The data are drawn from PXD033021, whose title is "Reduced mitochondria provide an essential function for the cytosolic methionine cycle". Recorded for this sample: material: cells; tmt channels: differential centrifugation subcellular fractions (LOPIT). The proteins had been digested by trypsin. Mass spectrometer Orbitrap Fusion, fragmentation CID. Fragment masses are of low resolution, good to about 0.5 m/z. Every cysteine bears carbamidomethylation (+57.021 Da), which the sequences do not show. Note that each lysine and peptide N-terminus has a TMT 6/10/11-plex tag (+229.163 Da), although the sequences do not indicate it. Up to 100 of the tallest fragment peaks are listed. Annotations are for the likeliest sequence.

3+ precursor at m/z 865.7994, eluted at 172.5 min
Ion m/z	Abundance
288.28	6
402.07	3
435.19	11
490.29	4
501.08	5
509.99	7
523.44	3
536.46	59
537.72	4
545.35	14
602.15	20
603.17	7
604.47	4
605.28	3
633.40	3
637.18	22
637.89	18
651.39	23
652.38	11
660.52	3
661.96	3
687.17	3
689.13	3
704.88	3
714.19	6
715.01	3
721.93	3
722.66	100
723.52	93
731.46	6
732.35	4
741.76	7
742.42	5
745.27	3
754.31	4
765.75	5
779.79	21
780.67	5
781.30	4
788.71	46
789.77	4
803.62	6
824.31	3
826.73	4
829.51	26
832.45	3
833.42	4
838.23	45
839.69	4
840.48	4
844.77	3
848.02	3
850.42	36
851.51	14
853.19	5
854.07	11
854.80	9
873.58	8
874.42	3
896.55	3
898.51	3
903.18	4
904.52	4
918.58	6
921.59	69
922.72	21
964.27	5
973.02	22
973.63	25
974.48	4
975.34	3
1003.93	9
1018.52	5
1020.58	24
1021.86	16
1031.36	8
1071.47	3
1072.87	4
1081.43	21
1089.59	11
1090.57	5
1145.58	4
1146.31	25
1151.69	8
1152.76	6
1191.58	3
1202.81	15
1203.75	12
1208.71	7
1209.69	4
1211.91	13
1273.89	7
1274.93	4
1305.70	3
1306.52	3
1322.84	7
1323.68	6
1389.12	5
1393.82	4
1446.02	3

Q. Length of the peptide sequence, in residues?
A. It has 23 residues.

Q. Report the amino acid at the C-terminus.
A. It is arginine (R).

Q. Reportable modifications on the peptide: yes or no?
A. No.

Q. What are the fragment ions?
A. 288.28 (y2+), 435.19 (y3+), 536.46 (y4+), 651.39 (y5+), 722.66 (y6+), 850.42 (y7+), 921.59 (y8+), 1020.58 (y9+), 1151.69 (y10+), 1208.71 (y11+), 1322.84 (y12+), 661.96 (y12++), 1393.82 (y13+), 490.29 (b2+), 660.52 (b4+), 731.46 (b5+), 1089.59 (b9+), 1202.81 (b10+), 602.15 (b10++), 1273.89 (b11+), 788.71 (b14++), 838.23 (b15++), 973.02 (b18++), 1081.43 (b20++), 633.40 (y5-H2O+), 779.79 (b14-H2O++), 1021.86 (b19-H2O++), 652.38 (y5+ 13C), 851.51 (y7+ 13C), 922.72 (y8+ 13C), 1090.57 (b9+ 13C), 1152.76 (y10+ 13C), 1203.75 (b10+ 13C), 1209.69 (y11+ 13C), 1274.93 (b11+ 13C), 1323.68 (y12+ 13C)

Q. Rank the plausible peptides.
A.
1. LFLGAADTALANGMVAQADTFLR, near certain, 99%